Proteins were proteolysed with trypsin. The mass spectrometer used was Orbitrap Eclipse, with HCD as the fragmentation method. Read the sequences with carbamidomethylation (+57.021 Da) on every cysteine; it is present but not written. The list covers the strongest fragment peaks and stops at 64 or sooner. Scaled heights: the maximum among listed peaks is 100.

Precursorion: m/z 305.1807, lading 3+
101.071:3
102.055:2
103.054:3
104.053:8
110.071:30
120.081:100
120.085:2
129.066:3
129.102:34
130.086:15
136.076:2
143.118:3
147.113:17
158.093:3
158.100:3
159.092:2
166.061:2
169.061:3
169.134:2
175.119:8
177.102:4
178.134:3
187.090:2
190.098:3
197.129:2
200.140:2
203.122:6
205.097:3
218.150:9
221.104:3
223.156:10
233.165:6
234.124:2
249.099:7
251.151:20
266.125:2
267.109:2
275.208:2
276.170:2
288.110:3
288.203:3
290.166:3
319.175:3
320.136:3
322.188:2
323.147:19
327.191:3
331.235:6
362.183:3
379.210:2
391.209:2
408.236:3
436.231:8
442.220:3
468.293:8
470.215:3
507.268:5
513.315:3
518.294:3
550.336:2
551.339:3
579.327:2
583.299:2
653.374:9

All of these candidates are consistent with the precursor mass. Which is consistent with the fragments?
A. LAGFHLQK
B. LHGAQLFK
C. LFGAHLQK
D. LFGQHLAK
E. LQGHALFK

LFGQHLAK, choice D.

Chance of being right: 0.99
What each peak is:
  101.071 immonium Q
  110.071 immonium H
  120.081 immonium F
  129.102 y1-H2O
  130.086 y1-NH3
  147.113 y1
  177.102 int(FG-CO)
  200.140 y2-H2O
  205.097 int(FG)
  218.150 y2
  223.156 int(HL-CO)
  233.165 a2
  251.151 int(HL)
  266.125 int(QH)
  290.166 y5-NH3++
  322.188 int(HLA)
  323.147 int(GQH)
  327.191 y6++
  331.235 y3
  379.210 int(QHL)
  436.231 int(GQHL)
  468.293 y4
  470.215 int(FGQH)
  579.327 y5-NH3
  583.299 b5
  653.374 y6